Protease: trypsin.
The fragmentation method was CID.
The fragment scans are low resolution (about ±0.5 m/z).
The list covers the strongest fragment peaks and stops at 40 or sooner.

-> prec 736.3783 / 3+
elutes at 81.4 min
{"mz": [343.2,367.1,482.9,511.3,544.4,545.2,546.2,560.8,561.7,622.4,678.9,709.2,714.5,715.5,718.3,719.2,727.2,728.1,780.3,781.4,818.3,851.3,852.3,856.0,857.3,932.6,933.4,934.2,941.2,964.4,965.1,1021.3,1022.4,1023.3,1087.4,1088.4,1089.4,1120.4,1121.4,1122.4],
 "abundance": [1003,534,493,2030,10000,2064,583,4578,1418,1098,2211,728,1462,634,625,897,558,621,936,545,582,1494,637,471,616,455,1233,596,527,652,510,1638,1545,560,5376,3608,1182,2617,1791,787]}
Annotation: 343.2: y_3 +PVK | 818.3: y_8 | 933.4: y_9 +D | 1087.4: y_11 +PG | 544.4: y_11++ | 622.4: y_13++ +GV | 678.9: y_14++ +I | 714.5: y_15++ +A | 780.3: b_6 | 851.3: b_7 +A | 964.4: b_8 +I | 1021.3: b_9 +G | 511.3: b_9++ | 1120.4: b_10 +V | 560.8: b_10++ | 781.4: b_6 isotope | 852.3: b_7 isotope | 934.2: y_9 isotope | 1088.4: y_11 isotope | 1121.4: b_10 isotope
Leading candidate: VYC[Carbamidomethyl]PLFAIGVPGDFN[Deamidated]GGVPVK 85%
Chemical formula: C104H155N23O28S | Calculated mass: 2206.1133 Da | Error: -0.1 ppm | Share of listed intensity explained: 74% | Bonds covered: 8 of 20